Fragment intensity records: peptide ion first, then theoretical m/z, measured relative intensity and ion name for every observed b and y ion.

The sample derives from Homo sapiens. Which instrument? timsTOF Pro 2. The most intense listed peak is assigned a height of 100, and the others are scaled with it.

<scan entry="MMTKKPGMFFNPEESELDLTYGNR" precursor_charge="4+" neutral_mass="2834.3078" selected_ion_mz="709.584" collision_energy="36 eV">
<peaks>
  <pt mz="289.162" i="6" assignment="y2"/>
  <pt mz="346.183" i="100" assignment="y3"/>
  <pt mz="362.193" i="44" assignment="y6(2+)"/>
  <pt mz="364.136" i="44" assignment="b3"/>
  <pt mz="476.248" i="79" assignment="y8(2+)"/>
  <pt mz="492.231" i="45" assignment="b4"/>
  <pt mz="509.247" i="86" assignment="y4"/>
  <pt mz="526.758" i="40" assignment="b9(2+)"/>
  <pt mz="600.292" i="50" assignment="b10(2+)"/>
  <pt mz="610.294" i="40" assignment="y5"/>
  <pt mz="620.326" i="31" assignment="b5"/>
  <pt mz="648.807" i="23" assignment="y11(2+)"/>
  <pt mz="657.314" i="45" assignment="b11(2+)"/>
  <pt mz="705.840" i="44" assignment="b12(2+)"/>
  <pt mz="723.378" i="36" assignment="y6"/>
  <pt mz="761.855" i="41" assignment="y13(2+)"/>
  <pt mz="770.361" i="41" assignment="b13(2+)"/>
  <pt mz="774.400" i="37" assignment="b7"/>
  <pt mz="834.883" i="42" assignment="b14(2+)"/>
  <pt mz="838.405" i="44" assignment="y7"/>
  <pt mz="878.399" i="34" assignment="b15(2+)"/>
  <pt mz="905.441" i="20" assignment="b8"/>
  <pt mz="942.920" i="57" assignment="b16(2+)"/>
  <pt mz="951.489" i="58" assignment="y8"/>
  <pt mz="999.462" i="30" assignment="b17(2+)"/>
  <pt mz="1052.509" i="20" assignment="b9"/>
  <pt mz="1056.976" i="90" assignment="b18(2+)"/>
  <pt mz="1080.532" i="17" assignment="y9"/>
  <pt mz="1108.502" i="12" assignment="y19(2+)"/>
  <pt mz="1113.518" i="26" assignment="b19(2+)"/>
  <pt mz="1167.564" i="23" assignment="y10"/>
  <pt mz="1199.577" i="18" assignment="b10"/>
  <pt mz="1296.607" i="19" assignment="y11"/>
  <pt mz="1313.620" i="19" assignment="b11"/>
  <pt mz="1539.716" i="33" assignment="b13"/>
</peaks>
</scan>

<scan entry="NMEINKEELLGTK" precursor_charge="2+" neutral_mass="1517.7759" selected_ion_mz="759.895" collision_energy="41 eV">
<peaks>
  <pt mz="248.160" i="49" assignment="y2"/>
  <pt mz="305.182" i="100" assignment="y3"/>
  <pt mz="375.133" i="69" assignment="b3"/>
  <pt mz="418.266" i="60" assignment="y4"/>
  <pt mz="488.217" i="23" assignment="b4"/>
  <pt mz="531.350" i="34" assignment="y5"/>
  <pt mz="660.393" i="42" assignment="y6"/>
  <pt mz="789.435" i="75" assignment="y7"/>
  <pt mz="859.398" i="39" assignment="b7"/>
  <pt mz="917.530" i="25" assignment="y8"/>
  <pt mz="988.440" i="19" assignment="b8"/>
  <pt mz="1031.573" i="51" assignment="y9"/>
  <pt mz="1101.525" i="19" assignment="b9"/>
  <pt mz="1144.657" i="54" assignment="y10"/>
  <pt mz="1214.609" i="38" assignment="b10"/>
  <pt mz="1271.630" i="37" assignment="b11"/>
  <pt mz="1273.700" i="60" assignment="y11"/>
  <pt mz="1404.740" i="25" assignment="y12"/>
</peaks>
</scan>

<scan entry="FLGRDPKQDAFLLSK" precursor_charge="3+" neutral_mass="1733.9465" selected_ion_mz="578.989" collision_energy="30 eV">
<peaks>
  <pt mz="261.160" i="16" assignment="b2"/>
  <pt mz="347.229" i="29" assignment="y3"/>
  <pt mz="407.732" i="35" assignment="b7(2+)"/>
  <pt mz="460.313" i="16" assignment="y4"/>
  <pt mz="461.256" i="29" assignment="y8(2+)"/>
  <pt mz="474.282" i="25" assignment="b4"/>
  <pt mz="525.303" i="47" assignment="y9(2+)"/>
  <pt mz="529.275" i="22" assignment="b9(2+)"/>
  <pt mz="573.830" i="55" assignment="y10(2+)"/>
  <pt mz="589.309" i="100" assignment="b5"/>
  <pt mz="607.381" i="17" assignment="y5"/>
  <pt mz="638.328" i="5" assignment="b11(2+)"/>
  <pt mz="678.419" i="20" assignment="y6"/>
  <pt mz="686.362" i="12" assignment="b6"/>
  <pt mz="694.870" i="27" assignment="b12(2+)"/>
  <pt mz="737.904" i="21" assignment="y13(2+)"/>
  <pt mz="751.412" i="18" assignment="b13(2+)"/>
  <pt mz="793.445" i="27" assignment="y7"/>
  <pt mz="794.446" i="22" assignment="y14(2+)"/>
  <pt mz="794.928" i="14" assignment="b14(2+)"/>
  <pt mz="814.457" i="13" assignment="b7"/>
  <pt mz="921.504" i="23" assignment="y8"/>
  <pt mz="1049.599" i="15" assignment="y9"/>
  <pt mz="1057.542" i="11" assignment="b9"/>
  <pt mz="1146.652" i="9" assignment="y10"/>
</peaks>
</scan>

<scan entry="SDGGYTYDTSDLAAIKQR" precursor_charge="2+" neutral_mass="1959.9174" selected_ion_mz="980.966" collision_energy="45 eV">
<peaks>
  <pt mz="303.178" i="33" assignment="y2"/>
  <pt mz="431.272" i="39" assignment="y3"/>
  <pt mz="544.357" i="31" assignment="y4"/>
  <pt mz="581.220" i="43" assignment="b6"/>
  <pt mz="615.394" i="100" assignment="y5"/>
  <pt mz="686.431" i="54" assignment="y6"/>
  <pt mz="744.284" i="33" assignment="b7"/>
  <pt mz="799.515" i="71" assignment="y7"/>
  <pt mz="859.310" i="68" assignment="b8"/>
  <pt mz="914.542" i="13" assignment="y8"/>
  <pt mz="960.358" i="37" assignment="b9"/>
  <pt mz="1001.574" i="55" assignment="y9"/>
  <pt mz="1102.621" i="48" assignment="y10"/>
  <pt mz="1162.417" i="20" assignment="b11"/>
  <pt mz="1217.648" i="45" assignment="y11"/>
  <pt mz="1380.712" i="42" assignment="y12"/>
  <pt mz="1481.759" i="25" assignment="y13"/>
</peaks>
</scan>

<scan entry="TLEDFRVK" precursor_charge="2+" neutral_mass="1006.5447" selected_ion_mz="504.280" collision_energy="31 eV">
<peaks>
  <pt mz="215.139" i="32" assignment="b2"/>
  <pt mz="246.181" i="41" assignment="y2"/>
  <pt mz="344.182" i="35" assignment="b3"/>
  <pt mz="402.282" i="20" assignment="y3"/>
  <pt mz="549.351" i="32" assignment="y4"/>
  <pt mz="664.378" i="55" assignment="y5"/>
  <pt mz="762.378" i="26" assignment="b6"/>
  <pt mz="793.420" i="100" assignment="y6"/>
  <pt mz="861.446" i="18" assignment="b7"/>
  <pt mz="906.504" i="63" assignment="y7"/>
</peaks>
</scan>

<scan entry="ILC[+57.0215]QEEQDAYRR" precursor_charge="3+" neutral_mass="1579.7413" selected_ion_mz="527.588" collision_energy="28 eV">
<peaks>
  <pt mz="227.175" i="13" assignment="b2"/>
  <pt mz="283.164" i="24" assignment="y4(2+)"/>
  <pt mz="387.206" i="21" assignment="b3"/>
  <pt mz="469.228" i="29" assignment="y7(2+)"/>
  <pt mz="533.749" i="20" assignment="y8(2+)"/>
  <pt mz="565.320" i="16" assignment="y4"/>
  <pt mz="597.779" i="25" assignment="y9(2+)"/>
  <pt mz="677.794" i="100" assignment="y10(2+)"/>
  <pt mz="680.347" i="14" assignment="y5"/>
  <pt mz="734.336" i="17" assignment="y11(2+)"/>
  <pt mz="773.350" i="3" assignment="b6"/>
</peaks>
</scan>

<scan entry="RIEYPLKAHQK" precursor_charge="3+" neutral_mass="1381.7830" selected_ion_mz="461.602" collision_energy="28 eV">
<peaks>
  <pt mz="386.721" i="87" assignment="b6(2+)"/>
  <pt mz="399.235" i="40" assignment="b3"/>
  <pt mz="412.230" i="53" assignment="y3"/>
  <pt mz="483.267" i="49" assignment="y4"/>
  <pt mz="486.287" i="90" assignment="b8(2+)"/>
  <pt mz="492.785" i="39" assignment="y8(2+)"/>
  <pt mz="554.817" i="100" assignment="b9(2+)"/>
  <pt mz="562.298" i="46" assignment="b4"/>
  <pt mz="611.362" i="52" assignment="y5"/>
  <pt mz="618.846" i="60" assignment="b10(2+)"/>
  <pt mz="659.351" i="53" assignment="b5"/>
  <pt mz="724.446" i="60" assignment="y6"/>
  <pt mz="772.435" i="41" assignment="b6"/>
  <pt mz="821.499" i="71" assignment="y7"/>
  <pt mz="900.530" i="42" assignment="b7"/>
</peaks>
</scan>